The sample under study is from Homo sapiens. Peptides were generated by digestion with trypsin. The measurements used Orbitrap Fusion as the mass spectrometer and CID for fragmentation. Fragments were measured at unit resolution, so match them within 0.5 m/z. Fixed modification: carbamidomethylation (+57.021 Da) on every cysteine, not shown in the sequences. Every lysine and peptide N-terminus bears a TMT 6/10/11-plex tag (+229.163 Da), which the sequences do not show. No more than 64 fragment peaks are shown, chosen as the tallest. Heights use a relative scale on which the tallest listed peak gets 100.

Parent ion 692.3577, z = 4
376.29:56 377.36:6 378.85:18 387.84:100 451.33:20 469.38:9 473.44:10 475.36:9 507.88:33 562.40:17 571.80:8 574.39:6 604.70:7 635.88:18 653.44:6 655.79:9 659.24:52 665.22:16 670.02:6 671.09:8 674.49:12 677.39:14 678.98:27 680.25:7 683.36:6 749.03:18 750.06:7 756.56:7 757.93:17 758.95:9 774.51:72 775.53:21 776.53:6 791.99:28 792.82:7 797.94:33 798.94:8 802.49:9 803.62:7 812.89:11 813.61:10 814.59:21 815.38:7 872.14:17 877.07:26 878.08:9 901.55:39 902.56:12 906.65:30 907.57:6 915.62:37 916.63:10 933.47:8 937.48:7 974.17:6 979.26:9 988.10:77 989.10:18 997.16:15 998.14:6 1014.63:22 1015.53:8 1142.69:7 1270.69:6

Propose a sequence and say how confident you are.
ESQIDVLQQDELDSYPDSVK (99%)

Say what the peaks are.
387.84 [y5 2+], 988.10 [b15-H2O 2+], 774.51 [y5], 376.29 [y1], 901.55 [b6], 915.62 [b14 2+], 507.88 [b7 2+], 906.65 [b14-H2O 2+], 877.07 [y13 2+], 1014.63 [b7], 775.53 [y5 M+1], 814.59 [b12 2+], 749.03 [y11 2+ or b11-H2O 2+], 872.14 [b13 2+], 562.40 [y3], 757.93 [b11 2+], 997.16 [b15 2+], 677.39 [y4], 902.56 [b6 M+1], 812.89 [y12 2+], 475.36 [y2], 469.38 [y6 2+], 802.49 [b5], 1015.53 [b7 M+1], 933.47 [y14 2+], 756.56 [y5-H2O], 937.48 [y6], 1142.69 [b8], 377.36 [y1 M+1], 1270.69 [b9], 974.17 [y15-H2O 2+], 574.39 [b3]